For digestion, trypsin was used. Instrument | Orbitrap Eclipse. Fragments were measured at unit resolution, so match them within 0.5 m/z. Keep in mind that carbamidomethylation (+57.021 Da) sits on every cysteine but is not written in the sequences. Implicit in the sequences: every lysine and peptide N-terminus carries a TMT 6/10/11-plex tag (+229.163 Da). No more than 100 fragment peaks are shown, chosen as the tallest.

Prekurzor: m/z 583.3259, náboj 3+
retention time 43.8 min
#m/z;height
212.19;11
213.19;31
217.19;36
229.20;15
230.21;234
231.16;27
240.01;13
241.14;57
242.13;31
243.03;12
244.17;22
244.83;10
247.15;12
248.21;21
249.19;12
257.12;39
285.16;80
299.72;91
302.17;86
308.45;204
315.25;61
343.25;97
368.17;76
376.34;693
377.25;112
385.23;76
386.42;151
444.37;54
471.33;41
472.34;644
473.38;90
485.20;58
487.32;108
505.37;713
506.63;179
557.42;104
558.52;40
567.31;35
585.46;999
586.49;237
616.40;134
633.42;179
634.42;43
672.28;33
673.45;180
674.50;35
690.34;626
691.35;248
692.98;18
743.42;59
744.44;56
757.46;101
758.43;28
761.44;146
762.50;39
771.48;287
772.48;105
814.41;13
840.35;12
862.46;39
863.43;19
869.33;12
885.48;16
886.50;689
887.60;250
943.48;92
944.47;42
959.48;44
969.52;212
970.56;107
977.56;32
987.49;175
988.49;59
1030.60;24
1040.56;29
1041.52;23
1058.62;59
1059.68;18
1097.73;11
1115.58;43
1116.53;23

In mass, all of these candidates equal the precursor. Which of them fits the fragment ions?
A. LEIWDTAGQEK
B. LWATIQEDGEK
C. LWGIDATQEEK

The answer is LEIWDTAGQEK, option A.

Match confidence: 99%
Labelled peaks: a1 (315.25), b1 (343.25), y1 (376.34), y1 isotope (377.25), b4^2 (386.42), a2 (444.37), b2 (472.34), b2 isotope (473.38), y2-18 (487.32), y2 (505.37), a3 (557.42), b3-18 (567.31), b3 (585.46), b3 isotope (586.49), y3-17 (616.40), y3 (633.42), y3 isotope (634.42), y4-17 (673.45), y4-17 isotope (674.50), y4 (690.34), y4 isotope (691.35), y5 (761.44), y5 isotope (762.50), b4 (771.48), b4 isotope (772.48), y6 (862.46), y6 isotope (863.43), b5 (886.50), b5 isotope (887.60), b6-18 (969.52), b6-18 isotope (970.56), y7 (977.56), b6 (987.49), b6 isotope (988.49), b7-18 (1040.56), b7-18 isotope (1041.52), b7 (1058.62), b7 isotope (1059.68), b8 (1115.58), b8 isotope (1116.53)